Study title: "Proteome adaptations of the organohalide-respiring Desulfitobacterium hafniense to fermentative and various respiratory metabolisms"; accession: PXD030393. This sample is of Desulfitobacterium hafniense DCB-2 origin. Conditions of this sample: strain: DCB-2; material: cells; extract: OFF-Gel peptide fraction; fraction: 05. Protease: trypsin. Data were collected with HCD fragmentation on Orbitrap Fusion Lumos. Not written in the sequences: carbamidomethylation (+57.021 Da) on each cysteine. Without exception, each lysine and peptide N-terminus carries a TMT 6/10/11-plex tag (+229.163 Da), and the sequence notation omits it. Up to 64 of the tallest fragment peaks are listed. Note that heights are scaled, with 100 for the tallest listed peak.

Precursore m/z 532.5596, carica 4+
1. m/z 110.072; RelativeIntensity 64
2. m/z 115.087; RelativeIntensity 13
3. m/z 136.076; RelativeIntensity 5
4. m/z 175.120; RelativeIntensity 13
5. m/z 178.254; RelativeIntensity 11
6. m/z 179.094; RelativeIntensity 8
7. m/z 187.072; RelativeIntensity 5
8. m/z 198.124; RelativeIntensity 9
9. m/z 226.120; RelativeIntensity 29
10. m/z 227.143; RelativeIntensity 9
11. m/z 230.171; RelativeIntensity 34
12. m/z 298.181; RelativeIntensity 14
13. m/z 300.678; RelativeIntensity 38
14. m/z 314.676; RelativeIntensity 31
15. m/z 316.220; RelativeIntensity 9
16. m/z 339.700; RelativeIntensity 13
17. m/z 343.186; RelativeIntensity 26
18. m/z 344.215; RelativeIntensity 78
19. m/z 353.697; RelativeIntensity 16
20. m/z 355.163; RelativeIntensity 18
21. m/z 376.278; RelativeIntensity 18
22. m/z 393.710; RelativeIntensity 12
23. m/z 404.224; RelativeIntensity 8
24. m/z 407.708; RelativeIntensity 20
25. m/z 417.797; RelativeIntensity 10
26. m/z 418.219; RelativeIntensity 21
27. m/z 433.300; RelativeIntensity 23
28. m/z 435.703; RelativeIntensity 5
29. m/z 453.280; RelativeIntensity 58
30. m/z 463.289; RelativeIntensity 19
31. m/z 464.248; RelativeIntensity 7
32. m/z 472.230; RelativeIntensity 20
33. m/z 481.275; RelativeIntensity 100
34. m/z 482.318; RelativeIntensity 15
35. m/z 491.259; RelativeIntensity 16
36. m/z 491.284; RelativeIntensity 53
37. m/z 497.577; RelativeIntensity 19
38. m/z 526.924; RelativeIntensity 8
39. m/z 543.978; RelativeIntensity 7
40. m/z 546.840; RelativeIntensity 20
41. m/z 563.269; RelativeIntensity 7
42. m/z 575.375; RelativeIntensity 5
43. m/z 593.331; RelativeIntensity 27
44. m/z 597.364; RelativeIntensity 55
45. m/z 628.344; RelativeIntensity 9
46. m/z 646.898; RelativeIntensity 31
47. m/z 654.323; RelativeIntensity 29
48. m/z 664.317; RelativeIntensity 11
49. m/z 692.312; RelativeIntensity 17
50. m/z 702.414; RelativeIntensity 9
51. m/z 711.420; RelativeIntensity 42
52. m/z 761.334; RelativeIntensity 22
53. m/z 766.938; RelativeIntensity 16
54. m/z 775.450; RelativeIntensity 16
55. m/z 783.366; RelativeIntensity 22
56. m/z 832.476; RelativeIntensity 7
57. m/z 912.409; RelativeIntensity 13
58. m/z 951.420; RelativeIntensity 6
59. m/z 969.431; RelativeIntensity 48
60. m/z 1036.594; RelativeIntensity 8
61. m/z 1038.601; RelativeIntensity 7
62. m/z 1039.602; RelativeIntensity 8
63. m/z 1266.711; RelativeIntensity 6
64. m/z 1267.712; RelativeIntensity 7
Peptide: NHPQEVTEETKK
Reliability: 99%
Monoisotopic mass: 2126.1940 Da
Mass error: +7.2 ppm
Share of listed intensity explained: 51%
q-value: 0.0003
Species: Desulfitobacterium hafniense
Neutral mass: 2126.209 Da
Assigned peaks: 376.278 y1+, 417.797 y3++, 482.318 y4++, 546.840 y5++, 597.364 y6++, 646.898 y7++, 711.420 y8++, 775.450 y9++, 344.215 b1+, 481.275 b2+, 353.697 b4++, 418.219 b5++, 702.414 y8-H2O++, 766.938 y9-NH3++, 464.248 b2-NH3+, 316.220 a1+, 453.280 a2+, 198.124 int(PQ-CO), 226.120 int(PQ), 355.163 int(PQE), 110.072 Imm-H, 230.171 intact tag